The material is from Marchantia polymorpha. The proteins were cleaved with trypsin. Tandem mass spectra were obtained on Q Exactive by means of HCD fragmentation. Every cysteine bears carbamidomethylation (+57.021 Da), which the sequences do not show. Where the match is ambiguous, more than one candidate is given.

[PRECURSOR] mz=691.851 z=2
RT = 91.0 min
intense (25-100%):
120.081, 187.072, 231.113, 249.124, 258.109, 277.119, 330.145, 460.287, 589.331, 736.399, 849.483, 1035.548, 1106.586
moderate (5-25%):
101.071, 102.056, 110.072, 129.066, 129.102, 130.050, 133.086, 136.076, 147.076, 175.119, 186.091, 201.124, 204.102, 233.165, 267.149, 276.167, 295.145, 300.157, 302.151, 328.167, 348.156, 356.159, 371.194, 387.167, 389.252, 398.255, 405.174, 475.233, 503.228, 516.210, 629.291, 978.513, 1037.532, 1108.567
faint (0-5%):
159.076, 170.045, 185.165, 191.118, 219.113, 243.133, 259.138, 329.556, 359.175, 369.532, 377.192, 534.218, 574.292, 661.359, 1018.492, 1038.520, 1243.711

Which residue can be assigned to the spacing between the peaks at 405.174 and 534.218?
With a residue mass of 129.043, glutamate (E) matches the gap of 129.044.

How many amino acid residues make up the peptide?
12 residues in total.

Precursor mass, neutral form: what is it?
1381.687 Da, where the mass equals 2 times (m/z − 1.00728).

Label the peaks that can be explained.
175.12 y1, 276.17 y2, 389.25 y3, 460.29 y4, 589.33 y5, 736.40 y6, 849.48 y7, 1035.55 y9, 1106.59 y10, 277.12 b2, 348.16 b3, 405.17 b4, 534.22 b5, 259.14 y2-NH3, 330.15 b3-H2O, 387.17 b4-H2O, 516.21 b5-H2O, 629.29 b6-H2O, 102.06 a1, 249.12 a2, 101.07 int AG-CO, 129.07 int AG, 159.08 int GE-CO, 187.07 int GE, 191.12 int FA-CO, 219.11 int FA, 243.13 int EL, 258.11 int AGE, 300.16 int GEL, 371.19 int AGEL, 120.08 Imm-F

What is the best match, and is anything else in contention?
  EFAGELFEALTR: 0.99

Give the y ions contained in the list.
y1, y2, y3, y4, y5, y6, y7, y9 and y10.